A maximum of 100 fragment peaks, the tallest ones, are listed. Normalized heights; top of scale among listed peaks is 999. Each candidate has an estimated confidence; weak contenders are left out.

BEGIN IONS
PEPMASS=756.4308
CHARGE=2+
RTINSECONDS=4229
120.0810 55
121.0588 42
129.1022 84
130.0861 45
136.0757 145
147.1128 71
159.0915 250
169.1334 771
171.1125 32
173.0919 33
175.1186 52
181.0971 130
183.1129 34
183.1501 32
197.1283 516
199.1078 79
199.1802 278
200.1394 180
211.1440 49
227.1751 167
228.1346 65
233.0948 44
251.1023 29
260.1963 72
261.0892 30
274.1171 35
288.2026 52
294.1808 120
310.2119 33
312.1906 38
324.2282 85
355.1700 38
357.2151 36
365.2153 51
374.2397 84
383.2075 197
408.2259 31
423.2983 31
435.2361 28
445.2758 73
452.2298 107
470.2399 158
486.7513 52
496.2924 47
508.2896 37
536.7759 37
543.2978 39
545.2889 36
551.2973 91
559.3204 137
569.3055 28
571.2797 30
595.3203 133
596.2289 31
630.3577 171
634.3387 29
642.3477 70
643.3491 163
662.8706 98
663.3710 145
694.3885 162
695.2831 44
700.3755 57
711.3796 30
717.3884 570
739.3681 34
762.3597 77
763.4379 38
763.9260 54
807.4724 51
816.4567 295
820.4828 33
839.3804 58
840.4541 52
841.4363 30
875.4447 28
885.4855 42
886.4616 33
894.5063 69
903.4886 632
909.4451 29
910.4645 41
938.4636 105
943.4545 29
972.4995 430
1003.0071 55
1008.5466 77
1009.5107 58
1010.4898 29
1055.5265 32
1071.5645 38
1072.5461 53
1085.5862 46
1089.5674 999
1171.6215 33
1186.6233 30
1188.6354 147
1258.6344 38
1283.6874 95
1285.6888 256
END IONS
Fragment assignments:
y1-H2O	129.1022
y1-NH3	130.0861
y1	147.1128
imm(W)	159.0915
int PV-CO	169.1334
int LP-CO	183.1501
int PV	197.1283
a2	199.1802
int NL-CO	200.1394
int LP	211.1440
b2	227.1751
int NL	228.1346
y2	260.1963
int WS	274.1171
int LPV	310.2119
b3	324.2282
y3-NH3	357.2151
y3	374.2397
int PVW	383.2075
b4	423.2983
y4	445.2758
int PVWS	470.2399
int LPVW	496.2924
y10-NH3^2	536.7759
y10^2	545.2889
y5	559.3204
int PVWSV	569.3055
y6	630.3577
y12-H2O^2	634.3387
y12^2	643.3491
y7	717.3884
y8	816.4567
y9-H2O	885.4855
y9-NH3	886.4616
y9	903.4886
y10-H2O	1071.5645
y10-NH3	1072.5461
y10	1089.5674
y11	1188.6354
y12	1285.6888
Top hit: ILPVWSVSANANLK
Certainty: 0.99
Also possible: none
PTMs: none | Formula: C70H114N18O19 | Calculated mass: 1510.8508 Da | Intensity explained: 65% | Measured neutral mass: 1510.847 Da | Order not fixed by the main ion series: none
Probable co-eluting peptide: SHDQQVSGVASYNSLVSYLGR (3+), giving y1 175.1186, y4 508.2896, y5 595.3203, y6 694.3885, y7 807.4724, y8 894.5063, y9 1008.5466, y11 1258.6344

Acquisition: Species: Segatella baroniae B14. Recorded for this sample: strain: B14; material: cells; medium: M2-B. The digestion used trypsin. The measurements used Q Exactive HF as the mass spectrometer and HCD for fragmentation.